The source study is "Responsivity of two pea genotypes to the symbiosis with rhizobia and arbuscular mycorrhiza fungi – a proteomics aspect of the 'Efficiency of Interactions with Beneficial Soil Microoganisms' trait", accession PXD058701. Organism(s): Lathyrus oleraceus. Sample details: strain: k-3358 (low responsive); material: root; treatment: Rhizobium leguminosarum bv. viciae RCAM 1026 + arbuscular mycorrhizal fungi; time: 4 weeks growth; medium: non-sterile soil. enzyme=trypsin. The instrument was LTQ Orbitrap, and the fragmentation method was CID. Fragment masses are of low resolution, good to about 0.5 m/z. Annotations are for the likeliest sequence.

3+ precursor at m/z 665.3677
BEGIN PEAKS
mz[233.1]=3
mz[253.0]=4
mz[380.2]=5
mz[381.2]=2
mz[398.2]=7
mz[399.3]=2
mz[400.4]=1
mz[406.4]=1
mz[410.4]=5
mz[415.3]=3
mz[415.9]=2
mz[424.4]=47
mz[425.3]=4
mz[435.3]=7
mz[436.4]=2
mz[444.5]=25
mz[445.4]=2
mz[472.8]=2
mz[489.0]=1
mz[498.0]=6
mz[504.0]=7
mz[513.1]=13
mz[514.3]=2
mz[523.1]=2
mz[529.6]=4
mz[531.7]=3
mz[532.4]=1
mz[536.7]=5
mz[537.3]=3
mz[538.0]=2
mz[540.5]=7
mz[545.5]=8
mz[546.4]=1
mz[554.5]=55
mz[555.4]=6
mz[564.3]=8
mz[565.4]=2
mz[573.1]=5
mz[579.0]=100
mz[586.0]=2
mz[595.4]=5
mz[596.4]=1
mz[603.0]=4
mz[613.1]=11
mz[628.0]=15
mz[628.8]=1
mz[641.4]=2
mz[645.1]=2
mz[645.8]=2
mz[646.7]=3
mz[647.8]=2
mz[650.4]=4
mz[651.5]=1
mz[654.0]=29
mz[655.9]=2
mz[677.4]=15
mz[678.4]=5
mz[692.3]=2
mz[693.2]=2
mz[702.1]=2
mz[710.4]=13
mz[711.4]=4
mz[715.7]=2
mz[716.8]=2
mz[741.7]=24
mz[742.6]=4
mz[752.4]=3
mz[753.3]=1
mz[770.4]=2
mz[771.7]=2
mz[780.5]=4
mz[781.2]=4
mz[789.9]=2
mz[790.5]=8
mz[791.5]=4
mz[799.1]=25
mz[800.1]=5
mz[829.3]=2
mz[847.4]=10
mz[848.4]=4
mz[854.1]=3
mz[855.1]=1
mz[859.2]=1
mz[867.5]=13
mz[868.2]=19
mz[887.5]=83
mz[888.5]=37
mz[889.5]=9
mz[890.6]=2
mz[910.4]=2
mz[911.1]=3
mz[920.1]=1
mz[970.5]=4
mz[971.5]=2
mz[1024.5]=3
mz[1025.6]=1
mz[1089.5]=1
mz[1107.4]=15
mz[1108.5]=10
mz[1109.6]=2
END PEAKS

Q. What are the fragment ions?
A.
435.3,y3
564.3,y4
677.4,y5
790.5,y6
887.5,y7
444.5,y7 2+
1024.5,y8
613.1,y10 2+
741.7,y12 2+
799.1,y13 2+
867.5,y14 2+
579.0,y14 3+
628.0,y15 3+
398.2,b3
641.4,b5
970.5,b8
1107.4,b9
554.5,b9 2+
780.5,b13 2+
854.1,b14 2+
752.4,b6-H2O
545.5,b9-H2O 2+
233.1,a2
513.1,y8 2+ or b4
399.3,b3 isotope
436.4,y3 isotope
565.4,y4 isotope
678.4,y5 isotope
753.3,b6-H2O isotope
791.5,y6 isotope
888.5,y7 isotope
971.5,b8 isotope
1025.6,y8 isotope
1108.5,b9 isotope

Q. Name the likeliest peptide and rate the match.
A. LFHDKESLHPLLEFLR, probability 99%

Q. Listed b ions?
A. b3, b5, b8, b9, b13 and b14.

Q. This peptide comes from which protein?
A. Sucrose synthase (Sus1, Q9T0M9, Pisum sativum), residues 168 to 183 (other genes whose proteins hold it: 2).

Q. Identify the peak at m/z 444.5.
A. Assignment for m/z 444.5: y7 2+, i.e. the last 7 residues (PLLEFLR), charge 2+.

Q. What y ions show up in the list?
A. y3, y4, y5, y6, y7, y8, y10, y12, y13, y14 and y15.